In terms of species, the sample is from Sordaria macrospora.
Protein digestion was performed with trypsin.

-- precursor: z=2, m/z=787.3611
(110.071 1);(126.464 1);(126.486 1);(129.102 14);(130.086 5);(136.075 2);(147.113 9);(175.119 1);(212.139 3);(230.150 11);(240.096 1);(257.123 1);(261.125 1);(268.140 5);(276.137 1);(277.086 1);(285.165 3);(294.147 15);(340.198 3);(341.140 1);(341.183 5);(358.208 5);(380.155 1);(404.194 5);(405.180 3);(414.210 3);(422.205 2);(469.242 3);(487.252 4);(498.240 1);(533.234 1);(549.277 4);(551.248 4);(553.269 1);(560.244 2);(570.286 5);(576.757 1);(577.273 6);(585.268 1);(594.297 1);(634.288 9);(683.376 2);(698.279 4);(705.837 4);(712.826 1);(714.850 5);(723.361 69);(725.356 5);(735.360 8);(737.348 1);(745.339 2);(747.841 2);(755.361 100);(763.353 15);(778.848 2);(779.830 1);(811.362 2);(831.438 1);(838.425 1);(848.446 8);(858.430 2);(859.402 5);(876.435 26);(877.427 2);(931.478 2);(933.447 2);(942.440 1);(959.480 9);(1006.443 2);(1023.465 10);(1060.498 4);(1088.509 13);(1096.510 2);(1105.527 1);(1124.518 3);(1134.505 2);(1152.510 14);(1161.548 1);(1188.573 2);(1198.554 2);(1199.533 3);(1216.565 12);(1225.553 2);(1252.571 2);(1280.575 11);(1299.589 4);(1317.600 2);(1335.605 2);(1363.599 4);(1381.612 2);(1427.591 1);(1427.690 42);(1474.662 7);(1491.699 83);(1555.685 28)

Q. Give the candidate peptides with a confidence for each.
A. QREYWLM(ox)EQM(ox)K
Reliability: 0.99
Other candidates: none

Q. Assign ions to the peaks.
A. 147.113 = y1; 294.147 = y2; 422.205 = y3; 551.248 = y4; 698.279 = y5; 811.362 = y6; 285.165 = b2; 414.210 = b3; 577.273 = b4; 763.353 = b5; 876.435 = b6; 1023.465 = b7; 1152.510 = b8; 576.757 = b8++; 1280.575 = b9; 1427.591 = b10; 129.102 = y1-H2O; 130.086 = y1-NH3; 230.150 = y2-CH4SO; 276.137 = y2-H2O; 358.208 = y3-CH4SO; 404.194 = y3-H2O; 405.180 = y3-NH3; 487.252 = y4-CH4SO; 533.234 = y4-H2O; 634.288 = y5-CH4SO; 933.447 = y7-CH4SO; 1096.510 = y8-CH4SO; 1225.553 = y9-CH4SO; 268.140 = b2-NH3; 560.244 = b4-NH3; 745.339 = b5-H2O; 858.430 = b6-H2O; 859.402 = b6-NH3; 1006.443 = b7-NH3; 1088.509 = b8-CH4SO; 1134.505 = b8-H2O; 1216.565 = b9-CH4SO; 1363.599 = b10-CH4SO; 549.277 = a4; 735.360 = a5; 1124.518 = a8; 1252.571 = a9; 755.361 = precursor-CH4SO++; 778.848 = precursor-NH3++; 136.075 = Y immonium

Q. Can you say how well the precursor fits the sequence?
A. The calculated m/z is 787.3605, so the error is +0.7 ppm.

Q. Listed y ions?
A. y1, y2, y3, y4, y5 and y6.